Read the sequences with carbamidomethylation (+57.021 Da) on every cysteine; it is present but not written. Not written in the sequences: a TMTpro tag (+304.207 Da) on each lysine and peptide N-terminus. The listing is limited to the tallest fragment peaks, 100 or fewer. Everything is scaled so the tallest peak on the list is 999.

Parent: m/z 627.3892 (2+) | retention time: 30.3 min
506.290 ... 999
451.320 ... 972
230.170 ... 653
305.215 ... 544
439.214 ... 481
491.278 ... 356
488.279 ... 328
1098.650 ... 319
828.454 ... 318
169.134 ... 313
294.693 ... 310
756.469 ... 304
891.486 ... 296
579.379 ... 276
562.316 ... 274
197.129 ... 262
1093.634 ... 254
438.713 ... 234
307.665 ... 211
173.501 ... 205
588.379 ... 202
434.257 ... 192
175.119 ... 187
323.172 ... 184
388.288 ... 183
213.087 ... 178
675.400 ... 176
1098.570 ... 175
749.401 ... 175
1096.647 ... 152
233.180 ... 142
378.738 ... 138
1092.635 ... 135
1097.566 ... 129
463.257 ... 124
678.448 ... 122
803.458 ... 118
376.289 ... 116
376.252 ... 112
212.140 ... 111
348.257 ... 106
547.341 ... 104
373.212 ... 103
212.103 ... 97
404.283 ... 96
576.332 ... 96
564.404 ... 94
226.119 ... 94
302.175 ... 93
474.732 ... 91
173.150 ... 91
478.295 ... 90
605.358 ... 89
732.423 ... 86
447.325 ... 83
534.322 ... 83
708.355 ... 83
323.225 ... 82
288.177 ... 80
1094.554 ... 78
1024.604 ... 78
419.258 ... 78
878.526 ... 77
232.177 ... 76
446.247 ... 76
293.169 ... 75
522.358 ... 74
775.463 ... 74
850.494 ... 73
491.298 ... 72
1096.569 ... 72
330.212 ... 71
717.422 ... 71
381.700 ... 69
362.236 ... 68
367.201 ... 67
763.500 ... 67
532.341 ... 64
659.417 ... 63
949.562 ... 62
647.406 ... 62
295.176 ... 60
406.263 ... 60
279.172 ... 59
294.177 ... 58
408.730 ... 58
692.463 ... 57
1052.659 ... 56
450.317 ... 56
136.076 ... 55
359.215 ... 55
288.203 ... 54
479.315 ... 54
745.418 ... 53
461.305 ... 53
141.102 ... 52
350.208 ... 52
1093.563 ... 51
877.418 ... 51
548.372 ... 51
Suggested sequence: ADALGAK (0.99)
Modifications: only the fixed ones; Molecular formula: C43[13C]14H98N10[15N]4O16; Monoisotopic mass: 1252.7636 Da; Mass error: +0.2 ppm; Intensity explained: 23%
Peak annotations:
- whole tag, 305.215
- a1, 348.257
- b1, 376.252
- y1, 451.320
- b2, 491.278
- y2, 522.358
- a3, 534.322
- b3, 562.316
- y3, 579.379
- a4, 647.406
- b4, 675.400
- y4, 692.463
- b5, 732.423
- y5, 763.500
- a6, 775.463
- b6, 803.458
- y6, 878.526

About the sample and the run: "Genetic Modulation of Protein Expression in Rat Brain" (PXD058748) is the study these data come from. Derived from Rattus norvegicus. Peptides were generated by digestion with trypsin. The peptide ions were fragmented by HCD; the mass spectrometer was Orbitrap Fusion.